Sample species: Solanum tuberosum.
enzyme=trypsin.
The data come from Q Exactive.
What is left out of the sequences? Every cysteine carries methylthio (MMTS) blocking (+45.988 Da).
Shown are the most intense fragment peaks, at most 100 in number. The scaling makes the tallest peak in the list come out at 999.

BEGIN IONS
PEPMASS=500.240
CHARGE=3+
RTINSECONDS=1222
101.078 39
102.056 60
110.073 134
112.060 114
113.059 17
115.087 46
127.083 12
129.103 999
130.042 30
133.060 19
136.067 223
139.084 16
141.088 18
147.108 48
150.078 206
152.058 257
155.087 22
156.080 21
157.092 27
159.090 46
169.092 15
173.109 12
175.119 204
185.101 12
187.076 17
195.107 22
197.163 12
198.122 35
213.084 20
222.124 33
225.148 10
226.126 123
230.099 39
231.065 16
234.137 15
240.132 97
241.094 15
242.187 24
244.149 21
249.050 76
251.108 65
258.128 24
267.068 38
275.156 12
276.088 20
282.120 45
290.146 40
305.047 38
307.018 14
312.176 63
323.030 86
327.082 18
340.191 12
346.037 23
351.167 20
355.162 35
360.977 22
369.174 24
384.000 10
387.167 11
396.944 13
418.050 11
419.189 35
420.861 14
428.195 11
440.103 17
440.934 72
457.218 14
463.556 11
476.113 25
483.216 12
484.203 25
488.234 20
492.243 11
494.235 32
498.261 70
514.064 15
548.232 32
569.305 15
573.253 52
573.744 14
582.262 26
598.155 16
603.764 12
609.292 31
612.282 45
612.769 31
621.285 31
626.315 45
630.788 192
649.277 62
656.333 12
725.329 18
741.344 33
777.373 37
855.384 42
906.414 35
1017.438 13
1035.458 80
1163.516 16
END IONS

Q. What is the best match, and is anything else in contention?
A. EKEEKNDQWHR
ID confidence: almost certain

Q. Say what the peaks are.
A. 175.119 = y1 | 110.073 = imm. H | 240.132 = b2-H2O | 498.261 = y3 | 312.176 = y2 | 102.056 = a1 | 159.090 = imm. W | 612.282 = y9-H2O^2+ | 626.315 = y4 | 855.384 = y6 | 419.189 = y6-H2O^2+ | 741.344 = y5 | 494.235 = p-H2O^3+ | 609.292 = y4-NH3 | 612.769 = y9-NH3^2+ | 621.285 = y9^2+ | 369.174 = b3-H2O | 428.195 = y6^2+ | 492.243 = y7^2+

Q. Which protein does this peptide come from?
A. Chloroplast small heat shock protein class I (LOC102588746, M1AU54), residues 93 to 103 (shared; other genes: 1).

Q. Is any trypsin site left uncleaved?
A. The count is 2, after K2 and K5.

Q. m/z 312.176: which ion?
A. The m/z 312.176 peak is y2, meaning the last 2 residues (HR), charge 1+.